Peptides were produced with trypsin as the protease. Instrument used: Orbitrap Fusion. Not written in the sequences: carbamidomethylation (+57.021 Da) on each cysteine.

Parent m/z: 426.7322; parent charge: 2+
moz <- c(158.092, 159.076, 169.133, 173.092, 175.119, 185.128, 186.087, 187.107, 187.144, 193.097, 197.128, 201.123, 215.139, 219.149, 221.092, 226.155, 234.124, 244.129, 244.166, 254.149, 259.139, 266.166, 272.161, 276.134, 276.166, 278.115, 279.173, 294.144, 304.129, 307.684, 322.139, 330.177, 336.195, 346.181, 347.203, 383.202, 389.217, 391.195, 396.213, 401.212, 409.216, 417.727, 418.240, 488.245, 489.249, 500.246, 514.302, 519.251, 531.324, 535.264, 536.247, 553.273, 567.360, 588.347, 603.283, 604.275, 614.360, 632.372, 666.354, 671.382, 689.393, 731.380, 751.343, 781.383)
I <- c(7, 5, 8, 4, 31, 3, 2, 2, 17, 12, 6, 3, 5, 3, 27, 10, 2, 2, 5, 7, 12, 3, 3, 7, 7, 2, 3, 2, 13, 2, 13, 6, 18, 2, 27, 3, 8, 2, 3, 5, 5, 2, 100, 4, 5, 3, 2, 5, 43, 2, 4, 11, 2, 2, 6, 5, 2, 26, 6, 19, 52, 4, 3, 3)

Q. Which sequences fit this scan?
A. YGTLAATR (99%)

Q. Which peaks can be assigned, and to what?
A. y_1+ = 175.119, y_2+ = 276.166, y_3+ = 347.203, y_4+ = 418.240, y_5+ = 531.324, y_5++ = 266.166, y_6+ = 632.372, y_7+ = 689.393, b_2+ = 221.092, b_3+ = 322.139, y_1-NH3+ = 158.092, y_2-NH3+ = 259.139, y_3-NH3+ = 330.177, y_4-NH3+ = 401.212, y_5-NH3+ = 514.302, y_6-H2O+ = 614.360, y_6-H2O++ = 307.684, y_7-H2O+ = 671.382, y_7-H2O++ = 336.195, b_3-H2O+ = 304.129, b_5-H2O+ = 488.245, a_2+ = 193.097, a_3+ = 294.144, precursor-H2O++ = 417.727, internal-GT = 159.076, internal-AT = 173.092, internal-LA = 185.128, internal-TL-CO = 187.144, internal-TL-H2O = 197.128, internal-TL = 215.139, internal-AAT = 244.129, internal-GTL-H2O = 254.149, internal-GTL = 272.161

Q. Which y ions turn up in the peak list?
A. y1, y2, y3, y4, y5, y6 and y7.

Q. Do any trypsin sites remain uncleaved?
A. There are none.

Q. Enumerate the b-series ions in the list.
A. b2 and b3.